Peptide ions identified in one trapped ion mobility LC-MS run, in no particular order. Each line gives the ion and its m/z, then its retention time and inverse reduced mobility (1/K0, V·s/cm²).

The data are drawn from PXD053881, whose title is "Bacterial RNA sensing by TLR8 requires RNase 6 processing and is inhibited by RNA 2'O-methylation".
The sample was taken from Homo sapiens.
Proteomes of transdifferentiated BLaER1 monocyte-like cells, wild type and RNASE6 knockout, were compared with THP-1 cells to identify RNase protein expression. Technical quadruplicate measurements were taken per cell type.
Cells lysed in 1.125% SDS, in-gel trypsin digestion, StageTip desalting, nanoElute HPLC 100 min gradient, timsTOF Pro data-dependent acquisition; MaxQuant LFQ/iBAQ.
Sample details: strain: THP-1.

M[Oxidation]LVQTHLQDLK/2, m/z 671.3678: 60.8 min, 1/K0 0.971
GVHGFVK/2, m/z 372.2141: 8.2 min, 1/K0 0.789
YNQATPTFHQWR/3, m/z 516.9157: 33.1 min, 1/K0 0.800
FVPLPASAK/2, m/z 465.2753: 34.0 min, 1/K0 0.818
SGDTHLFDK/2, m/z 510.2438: 13.1 min, 1/K0 0.821
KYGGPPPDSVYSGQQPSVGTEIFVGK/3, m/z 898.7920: 64.3 min, 1/K0 0.968
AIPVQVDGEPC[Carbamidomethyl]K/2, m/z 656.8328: 33.4 min, 1/K0 0.927
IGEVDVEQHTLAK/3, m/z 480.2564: 29.9 min, 1/K0 0.772
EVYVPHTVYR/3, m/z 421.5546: 29.2 min, 1/K0 0.817
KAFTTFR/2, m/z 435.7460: 12.6 min, 1/K0 0.784
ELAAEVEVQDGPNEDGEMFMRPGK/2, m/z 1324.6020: 65.4 min, 1/K0 1.396
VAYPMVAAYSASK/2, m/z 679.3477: 48.9 min, 1/K0 0.949
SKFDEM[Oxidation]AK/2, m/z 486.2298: 2.8 min, 1/K0 0.815
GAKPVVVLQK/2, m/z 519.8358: 13.8 min, 1/K0 0.885
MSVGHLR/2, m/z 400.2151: 10.1 min, 1/K0 0.761
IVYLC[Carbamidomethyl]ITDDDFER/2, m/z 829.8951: 73.8 min, 1/K0 1.063
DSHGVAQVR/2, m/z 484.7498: 6.5 min, 1/K0 0.814
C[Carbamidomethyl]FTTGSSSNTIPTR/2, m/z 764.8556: 27.6 min, 1/K0 1.000
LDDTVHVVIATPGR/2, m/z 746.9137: 46.9 min, 1/K0 1.010
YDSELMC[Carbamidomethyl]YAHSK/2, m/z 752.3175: 33.4 min, 1/K0 1.053
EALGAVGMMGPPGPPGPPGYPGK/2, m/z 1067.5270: 70.6 min, 1/K0 1.196
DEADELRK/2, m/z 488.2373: 4.7 min, 1/K0 0.803
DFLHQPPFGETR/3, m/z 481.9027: 58.1 min, 1/K0 0.767
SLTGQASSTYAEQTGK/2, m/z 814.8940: 23.4 min, 1/K0 1.055
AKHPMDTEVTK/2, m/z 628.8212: 4.3 min, 1/K0 0.911
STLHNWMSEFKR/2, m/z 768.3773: 45.4 min, 1/K0 1.041
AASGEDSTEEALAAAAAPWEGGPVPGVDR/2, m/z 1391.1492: 82.9 min, 1/K0 1.346
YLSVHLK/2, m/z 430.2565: 22.4 min, 1/K0 0.803
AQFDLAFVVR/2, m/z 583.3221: 76.1 min, 1/K0 0.911
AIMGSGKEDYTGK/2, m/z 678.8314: 12.7 min, 1/K0 0.985
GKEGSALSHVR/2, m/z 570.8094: 6.3 min, 1/K0 0.916
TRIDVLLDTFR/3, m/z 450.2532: 72.6 min, 1/K0 0.756